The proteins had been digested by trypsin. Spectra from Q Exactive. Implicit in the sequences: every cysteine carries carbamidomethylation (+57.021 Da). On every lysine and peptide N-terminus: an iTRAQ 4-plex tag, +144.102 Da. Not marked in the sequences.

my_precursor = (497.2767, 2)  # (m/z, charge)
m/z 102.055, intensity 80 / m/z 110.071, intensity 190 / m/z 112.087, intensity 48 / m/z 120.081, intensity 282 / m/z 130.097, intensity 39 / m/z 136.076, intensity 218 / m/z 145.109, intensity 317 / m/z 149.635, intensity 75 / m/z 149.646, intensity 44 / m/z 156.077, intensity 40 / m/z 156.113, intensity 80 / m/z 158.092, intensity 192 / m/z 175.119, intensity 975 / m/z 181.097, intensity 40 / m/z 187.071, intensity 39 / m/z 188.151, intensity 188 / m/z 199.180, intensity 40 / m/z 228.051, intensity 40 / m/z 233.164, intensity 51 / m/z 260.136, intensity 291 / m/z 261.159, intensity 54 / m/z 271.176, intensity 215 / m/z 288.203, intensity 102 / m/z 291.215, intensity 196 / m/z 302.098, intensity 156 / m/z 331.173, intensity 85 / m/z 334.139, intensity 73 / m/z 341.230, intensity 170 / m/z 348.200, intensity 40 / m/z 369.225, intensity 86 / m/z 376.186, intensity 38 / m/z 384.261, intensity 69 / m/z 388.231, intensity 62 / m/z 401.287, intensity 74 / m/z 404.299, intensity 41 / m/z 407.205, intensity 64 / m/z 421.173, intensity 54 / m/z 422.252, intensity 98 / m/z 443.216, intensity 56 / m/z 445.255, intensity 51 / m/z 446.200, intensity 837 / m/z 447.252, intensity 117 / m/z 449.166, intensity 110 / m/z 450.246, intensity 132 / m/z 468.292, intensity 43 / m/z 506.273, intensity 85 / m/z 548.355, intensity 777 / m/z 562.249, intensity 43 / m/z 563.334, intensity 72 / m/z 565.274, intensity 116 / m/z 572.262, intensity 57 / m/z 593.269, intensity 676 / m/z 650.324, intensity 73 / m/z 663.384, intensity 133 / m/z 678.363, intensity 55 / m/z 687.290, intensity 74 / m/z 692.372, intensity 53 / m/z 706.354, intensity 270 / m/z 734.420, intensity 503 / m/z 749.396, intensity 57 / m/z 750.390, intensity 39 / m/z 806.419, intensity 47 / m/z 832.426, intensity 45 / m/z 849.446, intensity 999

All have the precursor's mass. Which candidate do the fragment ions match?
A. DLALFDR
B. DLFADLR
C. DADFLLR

Answer: C
A count of matched b and y ions gives 3 for A, 5 for B and 11 for C.

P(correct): 0.99
Peak annotations:
175.12 y(1) +R
288.20 y(2) +L
401.29 y(3) +L
548.36 y(4) +F
663.38 y(5) +D
734.42 y(6) +A
260.14 b(1) +D
331.17 b(2) +A
446.20 b(3) +D
593.27 b(4) +F
706.35 b(5) +L
158.09 y(1)-NH3
271.18 y(2)-NH3
384.26 y(3)-NH3
565.27 a(4)
187.07 AD internal
233.16 FL-CO internal
261.16 FL internal
334.14 ADF internal
376.19 DFL internal
112.09 immonium R-NH3
120.08 immonium F
145.11 whole tag